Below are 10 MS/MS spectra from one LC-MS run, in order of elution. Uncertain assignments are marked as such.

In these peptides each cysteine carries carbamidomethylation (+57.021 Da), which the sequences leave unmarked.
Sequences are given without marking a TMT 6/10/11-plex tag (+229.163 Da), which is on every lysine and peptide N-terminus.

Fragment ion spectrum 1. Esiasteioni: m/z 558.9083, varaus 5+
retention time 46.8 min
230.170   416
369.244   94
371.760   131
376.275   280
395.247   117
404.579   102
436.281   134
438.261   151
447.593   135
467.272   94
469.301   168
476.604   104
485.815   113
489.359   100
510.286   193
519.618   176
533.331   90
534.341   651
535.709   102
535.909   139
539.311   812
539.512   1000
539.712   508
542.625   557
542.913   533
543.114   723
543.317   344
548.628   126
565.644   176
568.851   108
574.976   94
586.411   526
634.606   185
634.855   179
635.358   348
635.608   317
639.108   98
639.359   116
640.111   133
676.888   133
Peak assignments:
- y1+ +K, 376.275
- y2+ +L, 489.359
- y3+ +P, 586.411
- y4++ +R, 371.760
- y5++ +E, 436.281
- y6++ +V, 485.815
- y7++ +P, 534.341
- b6+++, 404.579
- b7+++ +E, 447.593
- b8+++ +S, 476.604
- b9+++ +E, 519.618
- y8-H3PO4++, 568.851
- y10-H3PO4++, 676.888
- b4-NH3++, 469.301
- b5-NH3++, 533.331
- parent-H3PO4^5, 539.311
- whole tag, 230.170
- parent-H3PO4^5 isotope, 539.512
- parent-H3PO4^5 2nd isotope, 539.712
Putative peptide: RPNKQEESES(ph)PVERPLK, probability 95%
Monoisotopic mass: 2789.5045 Da
Explained intensity: 54%

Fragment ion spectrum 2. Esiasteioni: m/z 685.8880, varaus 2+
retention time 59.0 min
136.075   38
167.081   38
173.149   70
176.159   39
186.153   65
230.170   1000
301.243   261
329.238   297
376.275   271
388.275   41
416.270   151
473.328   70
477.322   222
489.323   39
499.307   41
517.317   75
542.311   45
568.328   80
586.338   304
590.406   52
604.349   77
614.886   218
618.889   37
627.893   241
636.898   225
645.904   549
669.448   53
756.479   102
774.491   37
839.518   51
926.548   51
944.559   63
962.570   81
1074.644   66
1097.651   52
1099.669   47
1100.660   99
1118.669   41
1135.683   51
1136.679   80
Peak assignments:
- y1+ +K, 376.275
- y2+ +T, 477.322
- y3+ +L, 590.406
- b1+ +V, 329.238
- b2+ +S, 416.270
- b3+ +T, 517.317
- y4-H2O+, 669.448
- y5-H3PO4+, 756.479
- y7-H3PO4+, 944.559
- b3-H2O+, 499.307
- b4-H3PO4+, 586.338
- a1+, 301.243
- a2+, 388.275
- a3+, 489.323
- parent-H3PO4++, 636.898
- whole tag, 230.170
Putative peptide: VSTS(ph)PLTK, probability 95%
Monoisotopic mass: 1369.7624 Da
Explained intensity: 59%

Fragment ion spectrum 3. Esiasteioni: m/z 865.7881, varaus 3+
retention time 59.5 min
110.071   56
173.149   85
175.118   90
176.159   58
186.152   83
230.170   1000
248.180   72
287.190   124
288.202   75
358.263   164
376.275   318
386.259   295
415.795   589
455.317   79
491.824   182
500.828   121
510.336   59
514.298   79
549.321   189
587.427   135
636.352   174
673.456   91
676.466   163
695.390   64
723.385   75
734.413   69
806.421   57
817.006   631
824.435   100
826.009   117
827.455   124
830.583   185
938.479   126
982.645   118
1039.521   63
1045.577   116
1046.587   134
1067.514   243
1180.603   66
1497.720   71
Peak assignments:
- y1+ +K, 376.275
- y3+ +PK, 830.583
- y3++, 415.795
- b1+ +G, 287.190
- b2+ +V, 386.259
- b3+ +Y, 549.321
- b4+ +S, 636.352
- b5+ +S, 723.385
- b6+ +T, 824.435
- b7+ +N, 938.479
- b8+ +E, 1067.514
- b9+ +L, 1180.603
- b12+ +TTD, 1497.720
- y5-H3PO4++, 500.828
- b6-H2O+, 806.421
- a2+, 358.263
- a5+, 695.390
- a8+, 1039.521
- int(PK), 455.317
- whole tag, 230.170
Putative peptide: GVYSSTNELTTDST(ph)PKK, probability 85%; GVYSSTNELTTDS(ph)TPKK, probability 10%
The site of the modification is ambiguous.
Monoisotopic mass: 2594.3449 Da
Explained intensity: 62%

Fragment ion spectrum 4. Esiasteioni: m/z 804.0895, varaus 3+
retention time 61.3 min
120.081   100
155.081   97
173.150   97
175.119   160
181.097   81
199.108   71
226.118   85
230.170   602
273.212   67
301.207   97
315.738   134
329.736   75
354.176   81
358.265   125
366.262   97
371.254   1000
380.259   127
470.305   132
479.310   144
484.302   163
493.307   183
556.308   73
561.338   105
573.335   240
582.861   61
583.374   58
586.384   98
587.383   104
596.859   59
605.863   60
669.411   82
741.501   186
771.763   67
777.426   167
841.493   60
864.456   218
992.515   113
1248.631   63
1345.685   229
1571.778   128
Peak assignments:
- y1+ +R, 175.119
- y5+, 573.335
- y7+ +GF, 777.426
- y8+ +S, 864.456
- y9+ +Q, 992.515
- y12+ +GAQ, 1248.631
- y13+ +P, 1345.685
- y15+ +PE, 1571.778
- b1+ +A, 301.207
- b2++ +K, 329.736
- y5-NH3+, 556.308
- b3-H3PO4+, 741.501
- b3-H3PO4++, 371.254
- b5-H3PO4++, 484.302
- b7-H3PO4++, 561.338
- b8-H3PO4++, 596.859
- a1+, 273.212
- int(PG), 155.081
- int(PT-H2O), 181.097
- int(PT), 199.108
- int(PGA), 226.118
- int(PGAQ), 354.176
- F immonium, 120.081
- whole tag, 230.170
Putative peptide: AKT(ph)PEPGAQQSGFPTLSR, probability 99%
Monoisotopic mass: 2409.2459 Da
Explained intensity: 72%

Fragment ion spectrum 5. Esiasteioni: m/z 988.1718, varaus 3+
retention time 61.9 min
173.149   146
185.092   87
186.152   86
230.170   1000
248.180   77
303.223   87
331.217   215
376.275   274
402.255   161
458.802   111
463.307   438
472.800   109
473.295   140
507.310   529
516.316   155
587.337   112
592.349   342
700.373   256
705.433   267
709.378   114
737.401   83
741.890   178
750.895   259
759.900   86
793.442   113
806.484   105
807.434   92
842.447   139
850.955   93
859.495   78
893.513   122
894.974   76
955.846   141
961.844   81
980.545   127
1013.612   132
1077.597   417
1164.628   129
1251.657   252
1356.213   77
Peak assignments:
- y1+ +K, 376.275
- y2+ +S, 463.307
- y3+ +E, 592.349
- y4+ +L, 705.433
- y5+ +T, 806.484
- y6+ +S, 893.513
- y7+ +S, 980.545
- y8+ +P, 1077.597
- y9+ +S, 1164.628
- y10+ +S, 1251.657
- b1+ +T, 331.217
- b2+ +A, 402.255
- b3+ +A, 473.295
- b4+ +N, 587.337
- b5++ +K, 472.800
- b6-H3PO4+, 1013.612
- b6-H3PO4++, 507.310
- b9-H3PO4++, 700.373
- b10-H3PO4++, 750.895
- b11-H3PO4++, 807.434
- b12-H3PO4++, 850.955
- a1+, 303.223
- int(SP), 185.092
- whole tag, 230.170
Putative peptide: TAANKS(ph)PCETISSPSSTLESK, probability 95%
Monoisotopic mass: 2961.4975 Da
Explained intensity: 77%

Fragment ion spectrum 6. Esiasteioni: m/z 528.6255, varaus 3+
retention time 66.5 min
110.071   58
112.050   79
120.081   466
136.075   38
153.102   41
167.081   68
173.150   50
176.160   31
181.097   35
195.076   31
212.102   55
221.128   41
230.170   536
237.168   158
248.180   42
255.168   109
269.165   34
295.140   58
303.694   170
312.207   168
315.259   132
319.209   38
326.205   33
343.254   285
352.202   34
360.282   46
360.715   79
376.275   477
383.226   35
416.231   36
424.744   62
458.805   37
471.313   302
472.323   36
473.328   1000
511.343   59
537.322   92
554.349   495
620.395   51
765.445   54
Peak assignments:
- y1+ +K, 376.275
- y2+ +P, 473.328
- y2++, 237.168
- y3+ +F, 620.395
- b1+ +L, 343.254
- b2+ +Q, 471.313
- b3-H3PO4+, 554.349
- b5-H3PO4+, 765.445
- a1+, 315.259
- int(PN), 212.102
- F immonium, 120.081
- whole tag, 230.170
Putative peptide: LQT(ph)PNTFPK, probability 99%
Monoisotopic mass: 1582.8526 Da
Explained intensity: 71%

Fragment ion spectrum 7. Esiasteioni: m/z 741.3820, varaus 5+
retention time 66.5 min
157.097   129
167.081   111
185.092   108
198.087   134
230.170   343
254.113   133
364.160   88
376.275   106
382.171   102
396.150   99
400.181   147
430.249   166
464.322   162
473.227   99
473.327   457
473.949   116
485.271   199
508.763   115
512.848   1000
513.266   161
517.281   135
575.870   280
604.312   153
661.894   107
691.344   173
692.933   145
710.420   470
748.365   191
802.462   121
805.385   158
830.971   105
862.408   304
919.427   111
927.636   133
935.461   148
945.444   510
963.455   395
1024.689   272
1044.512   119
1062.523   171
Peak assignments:
- y1+ +K, 376.275
- y2+ +P, 473.327
- y4+ +PK, 927.636
- y4++, 464.322
- y5+ +P, 1024.689
- y5++, 512.848
- b2+ +AE, 430.249
- b3+ +S, 517.281
- b4+ +S, 604.312
- b5+ +S, 691.344
- b6+ +G, 748.365
- b7+ +G, 805.385
- b8+ +G, 862.408
- b9+ +T, 963.455
- b10+ +V, 1062.523
- y7-H3PO4++, 575.870
- y9-H3PO4++, 661.894
- y10-H3PO4++, 710.420
- y12-H3PO4++, 802.462
- y13-H3PO4++, 830.971
- b9-H2O+, 945.444
- b10-H2O+, 1044.512
- a9+, 935.461
- int(PS-CO), 157.097
- int(PS-H2O), 167.081
- int(PS), 185.092
- int(PSSAG), 400.181
- int(PSSAGI), 513.266
- whole tag, 230.170
Putative peptide: AESSSGGGTVPSSAGILEQGPSPGDGS(ph)PPKPK, probability 99%
Monoisotopic mass: 3701.8758 Da
Explained intensity: 84%

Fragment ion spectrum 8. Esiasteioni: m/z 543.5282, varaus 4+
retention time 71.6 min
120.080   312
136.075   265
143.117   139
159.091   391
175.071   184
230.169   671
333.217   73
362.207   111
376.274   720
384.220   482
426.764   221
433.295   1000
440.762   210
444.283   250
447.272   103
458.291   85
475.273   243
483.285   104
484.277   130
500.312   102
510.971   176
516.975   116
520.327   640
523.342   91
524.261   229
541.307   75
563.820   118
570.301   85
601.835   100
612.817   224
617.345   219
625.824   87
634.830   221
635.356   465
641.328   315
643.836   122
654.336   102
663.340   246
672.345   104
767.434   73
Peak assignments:
- y1+ +K, 376.274
- y2+ +G, 433.295
- y3+ +S, 520.327
- y4+ +D, 635.356
- b2+ +NR, 500.312
- y4-H2O+, 617.345
- b2-NH3+, 483.285
- b5-H3PO4+, 767.434
- b5-H3PO4++, 384.220
- b6-H3PO4++, 440.762
- b7-H3PO4++, 484.277
- b7-H2O++, 524.261
- b9-H3PO4++, 634.830
- b10-H3PO4++, 663.340
- W immonium, 159.091
- whole tag, 230.169
Putative peptide: NRPTS(ph)ISWDGLDSGK, probability 65%; NRPT(ph)SISWDGLDSGK, probability 30%
The site of the modification is ambiguous.

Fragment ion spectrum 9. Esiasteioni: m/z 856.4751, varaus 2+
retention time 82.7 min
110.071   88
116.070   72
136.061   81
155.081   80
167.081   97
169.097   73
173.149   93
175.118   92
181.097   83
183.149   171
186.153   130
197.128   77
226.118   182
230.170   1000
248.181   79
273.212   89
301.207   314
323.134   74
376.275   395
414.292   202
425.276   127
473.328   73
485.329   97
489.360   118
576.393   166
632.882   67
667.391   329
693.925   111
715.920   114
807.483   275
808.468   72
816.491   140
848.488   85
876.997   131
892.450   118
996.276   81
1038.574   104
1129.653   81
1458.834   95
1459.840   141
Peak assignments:
- y1+ +K, 376.275
- y2+ +L, 489.360
- y3+ +S, 576.393
- b1+ +A, 301.207
- b2+ +L, 414.292
- b3+ +A, 485.329
- b8-H3PO4+, 1038.574
- a1+, 273.212
- parent-H3PO4++, 807.483
- whole tag, 230.170
Putative peptide: ALAS(ph)QLQDSLK, probability 99%
Monoisotopic mass: 1710.9323 Da
Explained intensity: 46%

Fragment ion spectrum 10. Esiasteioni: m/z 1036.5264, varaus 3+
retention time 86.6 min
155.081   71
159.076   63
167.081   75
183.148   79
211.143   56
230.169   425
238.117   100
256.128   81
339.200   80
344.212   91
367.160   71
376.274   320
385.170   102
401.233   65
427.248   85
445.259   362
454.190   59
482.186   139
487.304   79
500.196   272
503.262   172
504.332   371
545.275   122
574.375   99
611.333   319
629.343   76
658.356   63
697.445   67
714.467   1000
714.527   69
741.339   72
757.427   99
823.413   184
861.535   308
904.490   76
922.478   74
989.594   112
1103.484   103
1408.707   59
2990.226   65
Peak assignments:
- y1+ +K, 376.274
- y2+ +Q, 504.332
- y4+ +PI, 714.467
- y5+ +F, 861.535
- y6+ +Q, 989.594
- b1+ +N, 344.212
- b2+ +T, 445.259
- y2-NH3+, 487.304
- y4-NH3+, 697.445
- b2-H2O+, 427.248
- b4-H3PO4+, 611.333
- b6-H3PO4+, 823.413
- b7-H3PO4+, 922.478
- b8-H2O+, 1103.484
- int(PG), 155.081
- int(GT), 159.076
- int(PI-CO), 183.148
- int(PI), 211.143
- int(PGT-H2O), 238.117
- int(PGT), 256.128
- int(PIQ), 339.200
- int(PGTE), 385.170
- int(PGTED), 500.196
- whole tag, 230.169
Putative peptide: NTPS(ph)PDVTLGTNPGTEDIQFPIQK, probability 90%
Monoisotopic mass: 3106.5630 Da
Explained intensity: 78%

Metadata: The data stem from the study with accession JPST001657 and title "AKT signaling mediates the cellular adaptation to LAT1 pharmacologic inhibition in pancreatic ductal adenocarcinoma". The origin of the sample is Homo sapiens. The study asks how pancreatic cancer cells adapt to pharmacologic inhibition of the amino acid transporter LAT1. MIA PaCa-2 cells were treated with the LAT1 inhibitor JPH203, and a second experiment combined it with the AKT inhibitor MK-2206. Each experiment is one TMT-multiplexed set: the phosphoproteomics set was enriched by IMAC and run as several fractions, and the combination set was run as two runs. Cell lysates digested, labelled with tandem mass tags, phosphopeptides enriched by immobilized metal affinity chromatography (stepwise elution fractions); LC-MS/MS on a Q Exactive with MS2-based TMT quantitation. Peptides were produced with trypsin as the protease. The peptides were measured on Q Exactive.